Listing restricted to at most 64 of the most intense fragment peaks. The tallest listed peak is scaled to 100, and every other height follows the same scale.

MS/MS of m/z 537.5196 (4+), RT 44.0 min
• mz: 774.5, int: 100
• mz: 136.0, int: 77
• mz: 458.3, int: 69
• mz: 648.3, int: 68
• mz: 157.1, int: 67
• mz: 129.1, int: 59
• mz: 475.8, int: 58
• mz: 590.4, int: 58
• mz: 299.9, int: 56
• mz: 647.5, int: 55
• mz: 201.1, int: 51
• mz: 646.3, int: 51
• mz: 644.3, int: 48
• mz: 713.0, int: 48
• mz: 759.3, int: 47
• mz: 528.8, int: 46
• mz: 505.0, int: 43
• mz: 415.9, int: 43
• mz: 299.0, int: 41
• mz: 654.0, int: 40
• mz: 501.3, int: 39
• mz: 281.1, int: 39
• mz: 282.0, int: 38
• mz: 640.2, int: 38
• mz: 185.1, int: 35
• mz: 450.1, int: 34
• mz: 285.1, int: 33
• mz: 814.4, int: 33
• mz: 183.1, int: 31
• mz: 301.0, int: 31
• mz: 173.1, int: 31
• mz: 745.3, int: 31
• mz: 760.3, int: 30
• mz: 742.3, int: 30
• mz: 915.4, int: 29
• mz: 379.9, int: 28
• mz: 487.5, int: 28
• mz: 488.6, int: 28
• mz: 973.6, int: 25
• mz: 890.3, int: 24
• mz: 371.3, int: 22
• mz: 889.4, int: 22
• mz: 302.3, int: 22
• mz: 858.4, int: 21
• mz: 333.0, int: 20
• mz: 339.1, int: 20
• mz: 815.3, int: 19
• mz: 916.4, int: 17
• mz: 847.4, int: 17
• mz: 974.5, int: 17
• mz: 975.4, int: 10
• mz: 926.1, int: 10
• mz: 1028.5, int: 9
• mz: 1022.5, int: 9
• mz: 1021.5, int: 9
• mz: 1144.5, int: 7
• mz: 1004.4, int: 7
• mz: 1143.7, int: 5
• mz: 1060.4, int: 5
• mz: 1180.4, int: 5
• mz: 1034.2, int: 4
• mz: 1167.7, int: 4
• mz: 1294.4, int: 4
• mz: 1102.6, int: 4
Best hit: SEKGVIQVYDLGVDGHGMSR [very strong]
PTMs: none | Formula: C91H147N27O31S | Precursor error: +0.7 ppm | Organism: Xenopus laevis
Annotated peaks:
136.0 → Y immonium
458.3 → y9^2+
157.1 → y1-H2O
644.3 → y6
759.3 → y7
654.0 → y12^2+
501.3 → b5
450.1 → y4
173.1 → b3^2+
742.3 → b7
915.4 → y9
858.4 → y8
916.4 → y9 isotope
1028.5 → y10
1021.5 → y19-H2O^2+
1004.4 → b9
1143.7 → y11
1102.6 → b10-NH3

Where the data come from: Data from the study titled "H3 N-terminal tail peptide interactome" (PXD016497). Derived from Xenopus laevis. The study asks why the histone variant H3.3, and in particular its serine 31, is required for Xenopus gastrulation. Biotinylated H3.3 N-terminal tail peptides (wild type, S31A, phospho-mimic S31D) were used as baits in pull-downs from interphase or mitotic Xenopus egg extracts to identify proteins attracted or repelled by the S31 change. Recorded for this sample: material: egg extract; extract: biotinylated H3.3 N-terminal tail peptide pull-down, streptavidin beads. Cleaved with trypsin. Note that the data were acquired on Orbitrap Fusion with HCD fragmentation. The fragment scans are low resolution (about ±0.5 m/z).